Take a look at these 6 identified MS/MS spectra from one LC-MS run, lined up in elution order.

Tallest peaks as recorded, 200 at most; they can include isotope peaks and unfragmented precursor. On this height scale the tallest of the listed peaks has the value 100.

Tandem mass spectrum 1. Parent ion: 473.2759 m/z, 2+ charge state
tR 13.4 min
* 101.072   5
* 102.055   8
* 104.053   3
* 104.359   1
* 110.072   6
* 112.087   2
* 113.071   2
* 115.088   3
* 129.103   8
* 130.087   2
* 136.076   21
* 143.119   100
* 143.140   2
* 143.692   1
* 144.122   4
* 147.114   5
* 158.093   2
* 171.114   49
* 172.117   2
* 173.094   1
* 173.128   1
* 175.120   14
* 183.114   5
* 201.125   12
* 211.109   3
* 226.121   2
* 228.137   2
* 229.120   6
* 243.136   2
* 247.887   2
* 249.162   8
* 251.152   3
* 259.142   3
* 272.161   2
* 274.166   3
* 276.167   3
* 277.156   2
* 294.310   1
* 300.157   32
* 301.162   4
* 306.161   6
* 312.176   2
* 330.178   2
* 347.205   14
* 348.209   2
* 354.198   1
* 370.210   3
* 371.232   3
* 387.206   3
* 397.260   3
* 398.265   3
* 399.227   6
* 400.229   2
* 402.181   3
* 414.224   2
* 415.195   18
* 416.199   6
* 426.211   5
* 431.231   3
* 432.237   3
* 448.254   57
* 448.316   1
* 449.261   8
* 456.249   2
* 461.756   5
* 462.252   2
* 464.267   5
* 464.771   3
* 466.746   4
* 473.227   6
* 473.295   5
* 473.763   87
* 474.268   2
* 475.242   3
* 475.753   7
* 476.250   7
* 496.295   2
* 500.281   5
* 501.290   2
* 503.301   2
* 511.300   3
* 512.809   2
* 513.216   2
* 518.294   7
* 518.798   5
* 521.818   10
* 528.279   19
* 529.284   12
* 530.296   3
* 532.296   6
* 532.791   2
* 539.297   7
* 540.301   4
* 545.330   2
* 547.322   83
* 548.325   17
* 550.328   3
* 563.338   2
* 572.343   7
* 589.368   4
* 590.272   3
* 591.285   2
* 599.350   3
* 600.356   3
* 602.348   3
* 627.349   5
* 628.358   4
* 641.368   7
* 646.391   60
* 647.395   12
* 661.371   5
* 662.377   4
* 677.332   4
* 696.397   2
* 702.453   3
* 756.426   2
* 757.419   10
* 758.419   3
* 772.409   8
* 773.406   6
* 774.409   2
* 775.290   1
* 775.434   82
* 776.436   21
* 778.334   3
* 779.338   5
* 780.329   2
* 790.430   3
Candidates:
1. GIEVVTATR [0.99]
Fragment matches: y1 = 175.120, y2 = 276.167, y3 = 347.205, y4 = 448.254, y5 = 547.322, y5^2+ = 274.166, y6 = 646.391, y7 = 775.434, b2 = 171.114, b3 = 300.157, b4 = 399.227, y1-17 = 158.093, y2-17 = 259.142, y3-17 = 330.178, y4-17 = 431.231, y5-17 = 530.296, y7-18 = 757.419, a2 = 143.119, a3 = 272.161, a4 = 371.232, parent-18^2+ = 464.267, internal TA = 173.094, internal VT-28 = 173.128, internal VT-18 = 183.114, internal VT = 201.125, internal EV-18 = 211.109, internal EV = 229.120, internal IE = 243.136, E immonium = 102.055, R-17 immonium = 112.087, a2 13C = 144.122, b2 13C = 172.117, b3 13C = 301.162, y3 13C = 348.209, b4 13C = 400.229, y4 13C = 449.261, parent-18^2+ 13C = 464.771, y5 13C = 548.325, y6 13C = 647.395, y7-18 13C = 758.419, y7 13C = 776.436
Probable second peptide in the scan: REEIVQTYHLK [z=3] - y1 = 147.114, y3 = 397.260, b3 = 415.195, b4 = 528.279, b5 = 627.349, y5 = 661.371

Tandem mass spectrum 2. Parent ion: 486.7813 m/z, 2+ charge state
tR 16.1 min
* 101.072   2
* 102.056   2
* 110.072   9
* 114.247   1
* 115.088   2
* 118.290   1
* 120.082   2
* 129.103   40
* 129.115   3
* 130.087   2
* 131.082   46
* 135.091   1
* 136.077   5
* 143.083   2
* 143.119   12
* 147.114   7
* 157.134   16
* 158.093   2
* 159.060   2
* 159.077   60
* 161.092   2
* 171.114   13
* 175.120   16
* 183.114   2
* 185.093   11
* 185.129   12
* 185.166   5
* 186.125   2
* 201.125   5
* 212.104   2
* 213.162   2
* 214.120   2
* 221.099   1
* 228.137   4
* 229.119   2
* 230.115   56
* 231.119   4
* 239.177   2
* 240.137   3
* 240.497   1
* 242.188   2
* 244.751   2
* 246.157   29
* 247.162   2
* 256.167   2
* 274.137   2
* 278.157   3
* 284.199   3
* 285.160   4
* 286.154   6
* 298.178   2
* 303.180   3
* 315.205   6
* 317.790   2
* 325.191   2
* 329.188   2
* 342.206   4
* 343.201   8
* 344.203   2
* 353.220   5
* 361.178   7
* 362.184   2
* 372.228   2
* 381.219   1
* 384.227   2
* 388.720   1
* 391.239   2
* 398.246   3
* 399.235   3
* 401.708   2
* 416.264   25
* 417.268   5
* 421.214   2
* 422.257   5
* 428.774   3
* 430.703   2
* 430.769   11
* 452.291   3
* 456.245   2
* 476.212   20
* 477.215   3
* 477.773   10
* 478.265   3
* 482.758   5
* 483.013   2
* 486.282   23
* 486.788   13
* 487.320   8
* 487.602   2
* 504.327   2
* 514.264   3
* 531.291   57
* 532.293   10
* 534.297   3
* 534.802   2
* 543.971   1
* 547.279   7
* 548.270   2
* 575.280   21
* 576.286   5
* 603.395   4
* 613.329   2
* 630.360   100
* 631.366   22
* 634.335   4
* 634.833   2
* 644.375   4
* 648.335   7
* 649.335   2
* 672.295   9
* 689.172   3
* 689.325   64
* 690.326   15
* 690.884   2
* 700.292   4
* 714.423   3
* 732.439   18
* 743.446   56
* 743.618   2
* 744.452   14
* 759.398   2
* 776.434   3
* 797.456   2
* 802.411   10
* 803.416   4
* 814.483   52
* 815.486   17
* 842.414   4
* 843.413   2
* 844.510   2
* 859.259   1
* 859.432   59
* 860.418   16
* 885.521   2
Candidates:
1. SAALVDIQR [0.99]
Fragment matches: y1 = 175.120, y2 = 303.180, y3 = 416.264, y4 = 531.291, y5 = 630.360, y6 = 743.446, y6^2+ = 372.228, y7 = 814.483, y8 = 885.521, b2 = 159.077, b3 = 230.115, b4 = 343.201, y1-17 = 158.093, y2-17 = 286.154, y3-17 = 399.235, y4-17 = 514.264, y5-17 = 613.329, y7-17 = 797.456, b3-18 = 212.104, b4-18 = 325.191, a2 = 131.082, a4 = 315.205, parent-18^2+ = 477.773, parent-17^2+ = 478.265, internal AA-28 = 115.088, internal AA = 143.083, internal AL-28 = 157.134, internal AL = 185.129, internal LV-28 = 185.166, internal DI-28 = 201.125, internal LV = 213.162, internal DI = 229.119, internal AAL = 256.167, internal VDIQ = 456.245, Q immonium = 101.072, R immonium = 129.115, b3 13C = 231.119, b4 13C = 344.203, y3 13C = 417.268, y4 13C = 532.293, y5 13C = 631.366, y6 13C = 744.452, y7 13C = 815.486
Probable second peptide in the scan: IGINVDDAR [z=2] - b2 = 171.114, y2 = 246.157, b3 = 284.199, y4 = 476.212, y5 = 575.280, y6 = 689.325, y7 = 802.411, y8 = 859.432

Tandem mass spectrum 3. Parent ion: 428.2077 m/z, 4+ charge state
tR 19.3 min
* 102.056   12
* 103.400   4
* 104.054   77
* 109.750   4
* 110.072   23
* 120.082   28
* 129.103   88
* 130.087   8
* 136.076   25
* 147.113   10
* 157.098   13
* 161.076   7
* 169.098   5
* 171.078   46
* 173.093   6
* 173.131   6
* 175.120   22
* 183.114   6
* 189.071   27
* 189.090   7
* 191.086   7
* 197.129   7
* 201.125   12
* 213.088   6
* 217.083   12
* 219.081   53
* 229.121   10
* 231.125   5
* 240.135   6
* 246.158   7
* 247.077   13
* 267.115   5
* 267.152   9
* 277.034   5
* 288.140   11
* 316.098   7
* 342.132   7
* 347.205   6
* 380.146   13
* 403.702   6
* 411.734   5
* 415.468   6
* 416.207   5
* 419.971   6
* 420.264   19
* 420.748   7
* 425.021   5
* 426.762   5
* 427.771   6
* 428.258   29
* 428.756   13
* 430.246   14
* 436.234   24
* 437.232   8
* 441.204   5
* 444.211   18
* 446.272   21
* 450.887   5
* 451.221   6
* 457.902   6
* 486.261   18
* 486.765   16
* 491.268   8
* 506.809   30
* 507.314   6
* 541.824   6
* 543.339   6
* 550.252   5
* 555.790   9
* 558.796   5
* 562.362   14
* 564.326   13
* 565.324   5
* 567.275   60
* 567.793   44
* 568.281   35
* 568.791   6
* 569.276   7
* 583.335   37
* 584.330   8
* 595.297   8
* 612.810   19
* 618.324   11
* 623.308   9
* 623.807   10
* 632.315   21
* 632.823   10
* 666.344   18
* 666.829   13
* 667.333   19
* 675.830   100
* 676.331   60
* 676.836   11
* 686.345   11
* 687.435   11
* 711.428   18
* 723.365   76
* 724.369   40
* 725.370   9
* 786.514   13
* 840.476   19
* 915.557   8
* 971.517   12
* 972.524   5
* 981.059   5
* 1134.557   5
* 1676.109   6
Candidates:
1. IDMSEYMEKHTVAR [0.99]
Fragment matches: y1 = 175.120, y2 = 246.158, y4 = 446.272, y5 = 583.335, y6 = 711.428, y7 = 840.476, y7^2+ = 420.748, y8 = 971.517, y8^2+ = 486.261, y9^2+ = 567.793, y10^2+ = 632.315, y11^2+ = 675.830, y11^3+ = 450.887, b2 = 229.121, y7-18^2+ = 411.734, y9-18^2+ = 558.796, y10-18^2+ = 623.308, y10-17^2+ = 623.807, y11-18^2+ = 666.829, a2 = 201.125, internal SEY = 380.146, E immonium = 102.056, M immonium = 104.054, H immonium = 110.072, Y immonium = 136.076, y11^3+ 13C = 451.221, y8^2+ 13C = 486.765, y10^2+ 13C = 632.823, y11-18^2+ 13C = 667.333, y11^2+ 13C = 676.331, y11^2+ 13C2 = 676.836, y8 13C = 972.524
Probable second peptide in the scan: MGVMFNR [z=2] - b2 = 189.071, b3 = 288.140, y3 = 436.234, y4 = 567.275, y5 = 666.344, y6 = 723.365

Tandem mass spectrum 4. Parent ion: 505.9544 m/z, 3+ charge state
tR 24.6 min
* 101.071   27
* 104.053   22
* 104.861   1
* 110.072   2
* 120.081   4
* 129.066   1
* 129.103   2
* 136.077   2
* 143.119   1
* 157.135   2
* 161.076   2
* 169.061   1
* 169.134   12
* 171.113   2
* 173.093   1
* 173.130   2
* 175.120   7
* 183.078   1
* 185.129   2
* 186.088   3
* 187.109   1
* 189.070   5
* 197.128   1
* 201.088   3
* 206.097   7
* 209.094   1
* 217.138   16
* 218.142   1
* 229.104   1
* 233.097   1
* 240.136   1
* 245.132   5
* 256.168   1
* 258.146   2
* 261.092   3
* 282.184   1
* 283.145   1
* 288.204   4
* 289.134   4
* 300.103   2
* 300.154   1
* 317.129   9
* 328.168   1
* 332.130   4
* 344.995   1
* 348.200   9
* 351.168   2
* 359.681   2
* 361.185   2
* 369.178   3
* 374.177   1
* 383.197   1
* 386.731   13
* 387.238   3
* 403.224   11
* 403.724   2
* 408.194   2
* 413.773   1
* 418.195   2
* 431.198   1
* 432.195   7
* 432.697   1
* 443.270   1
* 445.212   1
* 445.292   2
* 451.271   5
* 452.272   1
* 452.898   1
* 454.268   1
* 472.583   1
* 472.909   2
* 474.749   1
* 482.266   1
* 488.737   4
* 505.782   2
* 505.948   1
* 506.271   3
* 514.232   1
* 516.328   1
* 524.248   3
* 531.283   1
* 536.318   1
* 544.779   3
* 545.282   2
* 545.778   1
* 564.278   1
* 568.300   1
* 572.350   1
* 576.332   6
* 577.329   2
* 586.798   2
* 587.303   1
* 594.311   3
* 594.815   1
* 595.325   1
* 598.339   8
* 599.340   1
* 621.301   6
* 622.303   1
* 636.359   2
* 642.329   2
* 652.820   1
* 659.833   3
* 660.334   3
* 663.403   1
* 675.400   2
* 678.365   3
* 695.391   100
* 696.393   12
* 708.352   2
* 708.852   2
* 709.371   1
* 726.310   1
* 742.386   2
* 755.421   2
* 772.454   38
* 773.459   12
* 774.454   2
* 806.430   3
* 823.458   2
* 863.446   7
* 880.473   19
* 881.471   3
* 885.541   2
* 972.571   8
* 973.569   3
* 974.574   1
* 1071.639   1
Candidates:
1. IMEAVSIPVMAKAR [0.99]
Fragment matches: y1 = 175.120, y4 = 445.292, y5 = 576.332, y6 = 675.400, y7 = 772.454, y7^2+ = 386.731, y8 = 885.541, y8^2+ = 443.270, y9 = 972.571, y10 = 1071.639, y10^2+ = 536.318, y12^2+ = 636.359, b2 = 245.132, b3 = 374.177, b4 = 445.212, y7-17 = 755.421, a2 = 217.138, internal AVS-18 = 240.136, internal AVS = 258.146, internal PVM = 328.168, internal MEA = 332.130, internal MEAV = 431.198, M immonium = 104.053, a2 13C = 218.142, y7 13C = 773.459, y9 13C = 973.569, y9 13C2 = 974.574
Probable second peptide in the scan: MGQPFYLR [z=2] - b2 = 189.070, y2 = 288.204, b3 = 317.129, y3 = 451.271, y4 = 598.339, y5 = 695.391, y7 = 880.473

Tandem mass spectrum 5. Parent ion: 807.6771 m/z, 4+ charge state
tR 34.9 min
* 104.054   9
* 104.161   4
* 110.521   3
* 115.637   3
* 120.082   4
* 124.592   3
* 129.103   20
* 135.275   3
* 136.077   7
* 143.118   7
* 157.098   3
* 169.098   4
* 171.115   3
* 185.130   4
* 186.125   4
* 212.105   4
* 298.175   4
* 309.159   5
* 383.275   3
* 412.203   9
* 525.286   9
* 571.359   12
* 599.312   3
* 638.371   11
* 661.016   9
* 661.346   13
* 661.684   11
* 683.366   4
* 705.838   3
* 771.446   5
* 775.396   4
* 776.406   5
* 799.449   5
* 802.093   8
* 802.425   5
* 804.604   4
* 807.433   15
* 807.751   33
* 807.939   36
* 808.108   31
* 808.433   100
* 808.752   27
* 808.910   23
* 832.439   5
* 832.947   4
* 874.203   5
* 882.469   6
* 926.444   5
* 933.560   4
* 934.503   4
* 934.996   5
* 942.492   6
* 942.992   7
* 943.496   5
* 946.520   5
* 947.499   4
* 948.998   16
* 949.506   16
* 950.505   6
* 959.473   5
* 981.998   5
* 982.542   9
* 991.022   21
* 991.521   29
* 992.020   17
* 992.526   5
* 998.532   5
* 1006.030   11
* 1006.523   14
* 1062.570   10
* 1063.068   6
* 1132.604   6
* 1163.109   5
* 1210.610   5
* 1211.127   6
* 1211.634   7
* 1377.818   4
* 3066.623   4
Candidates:
1. AVPAWGILPPNMPGYLANPAGYKYDPQKAK [0.90]
Fragment matches: y5 = 571.359, y10^2+ = 599.312, y12^2+ = 683.366, y15^2+ = 832.439, y17^2+ = 942.492, y18^2+ = 991.022, y18^3+ = 661.016, y22^2+ = 1210.610, b2 = 171.115, b5 = 525.286, y1-18 = 129.103, y18-18^2+ = 981.998, a2 = 143.118, internal PPN = 309.159, internal PAWG = 412.203, internal PAWGIL = 638.371, M immonium = 104.054, Y immonium = 136.077, y18^3+ 13C = 661.346, y18^3+ 13C2 = 661.684, y15^2+ 13C = 832.947, y17^2+ 13C = 942.992, y17^2+ 13C2 = 943.496, y18^2+ 13C = 991.521, y18^2+ 13C2 = 992.020, y18^2+ 13C3 = 992.526

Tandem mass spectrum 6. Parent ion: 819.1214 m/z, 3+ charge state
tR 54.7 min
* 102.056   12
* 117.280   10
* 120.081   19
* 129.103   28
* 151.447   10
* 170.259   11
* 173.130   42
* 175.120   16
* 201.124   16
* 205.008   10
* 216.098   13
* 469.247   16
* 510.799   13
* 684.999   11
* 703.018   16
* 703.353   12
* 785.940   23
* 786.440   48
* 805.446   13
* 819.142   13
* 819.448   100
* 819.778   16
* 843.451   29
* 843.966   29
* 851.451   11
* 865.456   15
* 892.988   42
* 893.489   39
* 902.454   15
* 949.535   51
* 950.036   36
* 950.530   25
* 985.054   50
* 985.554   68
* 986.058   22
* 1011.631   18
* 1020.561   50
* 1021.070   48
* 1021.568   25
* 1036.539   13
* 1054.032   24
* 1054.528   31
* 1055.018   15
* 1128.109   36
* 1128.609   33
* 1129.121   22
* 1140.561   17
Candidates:
1. SLSQAALVDGLIQLVEQRFPDR [0.90]
Fragment matches: y1 = 175.120, y13^2+ = 785.940, y14^2+ = 843.451, y15^2+ = 892.988, y16^2+ = 949.535, y17^2+ = 985.054, y18^2+ = 1020.561, y20^2+ = 1128.109, b2 = 201.124, b5-18 = 469.247, a2 = 173.130, internal SQ = 216.098, E immonium = 102.056, F immonium = 120.081, y15^2+ 13C = 893.489, y16^2+ 13C = 950.036, y16^2+ 13C2 = 950.530, y17^2+ 13C = 985.554, y17^2+ 13C2 = 986.058, y18^2+ 13C = 1021.070, y18^2+ 13C2 = 1021.568, y20^2+ 13C = 1128.609, y20^2+ 13C2 = 1129.121

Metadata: Sample origin: Acididesulfobacillus acetoxydans. Recorded for this sample: strain: DSM 29876; material: cells; medium: anoxic basal medium with glycerol and yeast extract; time: mid-exponential phase; treatment: nitrate as electron acceptor (20 mM nitrate). Digestion was done with trypsin. The spectra come from Orbitrap Exploris 480, and fragmentation was by HCD.